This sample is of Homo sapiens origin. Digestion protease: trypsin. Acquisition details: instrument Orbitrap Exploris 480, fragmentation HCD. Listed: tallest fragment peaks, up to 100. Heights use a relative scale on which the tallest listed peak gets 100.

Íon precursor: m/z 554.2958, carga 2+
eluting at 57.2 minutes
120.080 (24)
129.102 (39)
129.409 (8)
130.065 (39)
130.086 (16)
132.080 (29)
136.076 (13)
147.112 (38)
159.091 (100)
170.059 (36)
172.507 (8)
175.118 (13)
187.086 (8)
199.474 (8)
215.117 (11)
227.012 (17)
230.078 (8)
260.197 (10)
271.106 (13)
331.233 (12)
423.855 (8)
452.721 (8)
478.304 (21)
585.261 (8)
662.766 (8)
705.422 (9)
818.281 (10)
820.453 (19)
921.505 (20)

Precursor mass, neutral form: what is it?
1106.577 Da, calculated as (m/z − 1.00728) × 2.

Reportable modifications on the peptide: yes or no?
No, none to report.

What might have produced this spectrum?
WTDNIFAIK
Certainty: 0.99

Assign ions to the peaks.
120.080: Imm-F | 129.102: y1-18 | 130.086: y1-17 | 147.112: y1 | 159.091: Imm-W | 230.078: int(DN) | 260.197: y2 | 331.233: y3 | 478.304: y4 | 705.422: y6 | 820.453: y7 | 921.505: y8

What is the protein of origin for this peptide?
Meiotic nuclear division protein 1 homolog (MND1, Q9BWT6), residues 169 to 177.